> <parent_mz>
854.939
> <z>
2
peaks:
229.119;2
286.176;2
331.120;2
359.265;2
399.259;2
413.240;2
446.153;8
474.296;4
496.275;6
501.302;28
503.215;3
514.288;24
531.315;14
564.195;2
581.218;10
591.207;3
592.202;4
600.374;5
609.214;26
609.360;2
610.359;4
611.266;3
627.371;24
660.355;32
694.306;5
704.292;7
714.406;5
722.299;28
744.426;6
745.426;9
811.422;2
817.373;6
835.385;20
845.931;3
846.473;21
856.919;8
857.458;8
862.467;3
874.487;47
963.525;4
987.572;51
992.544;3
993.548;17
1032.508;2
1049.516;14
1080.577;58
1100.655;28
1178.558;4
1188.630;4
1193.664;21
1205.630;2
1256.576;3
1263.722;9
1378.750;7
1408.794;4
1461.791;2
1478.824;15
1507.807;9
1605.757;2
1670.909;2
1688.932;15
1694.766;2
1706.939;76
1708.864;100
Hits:
  SDQDYILK[+86.0368]EGDLVK (confidence 90%)
PTMs: hydroxyisobutyrylation on K8
Bonds covered: 10 of 13
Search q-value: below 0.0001
Taxon: Mus musculus
Neutral mass: 1707.863 Da
Residues whose order the peaks leave open: D2-Q3, L12-K14
Ion assignments:
y3 +LVK	359.27
y4 +D	474.30
y5 +G	531.32
y6 +E	660.36
y7 +K[+86.0368]	874.49
y8 +L	987.57
y9 +I	1100.66
y10 +Y	1263.72
y11 +D	1378.75
y13 2+ +DQ	811.42
b4	446.15
b5 +Y	609.21
b6 +I	722.30
b7 +L	835.39
b8 +K[+86.0368]	1049.52
b9 +E	1178.56
y5-NH3	514.29
y7-NH3	857.46
b5-H2O	591.21
b6-H2O	704.29
b7-H2O	817.37
a5	581.22
a6	694.31
p-H2O 2+	845.93
p	1708.86
int. DL	229.12

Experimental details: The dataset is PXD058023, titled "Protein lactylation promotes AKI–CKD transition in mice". The sample was taken from Mus musculus. Sample conditions: material: kidney. The protease used was trypsin. Instrument for these spectra: timsTOF Pro. Multiply charged fragments may be listed at their singly charged m/z, since the data were charge-deconvoluted.